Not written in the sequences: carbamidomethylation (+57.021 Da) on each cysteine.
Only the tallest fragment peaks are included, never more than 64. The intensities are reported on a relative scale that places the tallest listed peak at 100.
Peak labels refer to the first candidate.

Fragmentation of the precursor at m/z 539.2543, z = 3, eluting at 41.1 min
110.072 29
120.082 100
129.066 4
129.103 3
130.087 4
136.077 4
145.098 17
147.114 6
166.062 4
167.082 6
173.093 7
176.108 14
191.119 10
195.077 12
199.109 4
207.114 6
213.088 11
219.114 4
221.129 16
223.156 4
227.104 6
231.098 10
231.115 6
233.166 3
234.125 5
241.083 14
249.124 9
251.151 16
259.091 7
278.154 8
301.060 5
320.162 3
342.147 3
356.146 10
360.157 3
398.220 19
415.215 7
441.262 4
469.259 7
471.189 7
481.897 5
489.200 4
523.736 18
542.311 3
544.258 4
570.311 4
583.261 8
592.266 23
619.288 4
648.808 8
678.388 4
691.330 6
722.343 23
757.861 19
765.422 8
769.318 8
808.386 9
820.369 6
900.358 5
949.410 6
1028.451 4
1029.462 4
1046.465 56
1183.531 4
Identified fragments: 147.114 = y1 +K, 278.154 = y2 +M, 415.215 = y3 +H, 544.258 = y4 +E, 691.330 = y5 +F, 820.369 = y6 +E, 949.410 = y7 +E, 1046.465 = y8 +P, 523.736 = y8^2+, 1183.531 = y9 +H, 592.266 = y9^2+, 648.808 = y10^2+ +L, 722.343 = y11^2+ +F, 481.897 = y11^3+, 757.861 = y12^2+ +A, 173.093 = b2 +TA, 320.162 = b3 +F, 570.311 = b5 +LH, 129.103 = y1-18, 130.087 = y1-17, 1028.451 = y8-18, 583.261 = y9-18^2+, 145.098 = a2, 542.311 = a5, 808.386 = precursor^2+, 191.119 = int(AF-28), 199.109 = int(PE-28), 219.114 = int(AF), 223.156 = int(LH-28), 227.104 = int(PE), 231.098 = int(EE-28), 241.083 = int(EE-18), 251.151 = int(LH), 259.091 = int(EE), 356.146 = int(PEE), 398.220 = int(FLH), 469.259 = int(AFLH), 769.318 = int(PEEFEH), 110.072 = immonium H, 120.082 = immonium F, 1029.462 = y8-18 isotope
Possible sequences:
- TAFLHPEEFEHMK (0.90)
Modifications: none | Chemical formula: C74H106N18O21S | Calculated monoisotopic mass: 1614.7501 Da | Explained intensity: 78% | Bond coverage: 12 of 12 | From protein: Reticulocalbin-1 (RCN1, Q15293) | Measured neutral mass: 1614.741 Da | Residues the ladder does not order: none

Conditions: The sample under study is from Homo sapiens. The fragments were produced by HCD.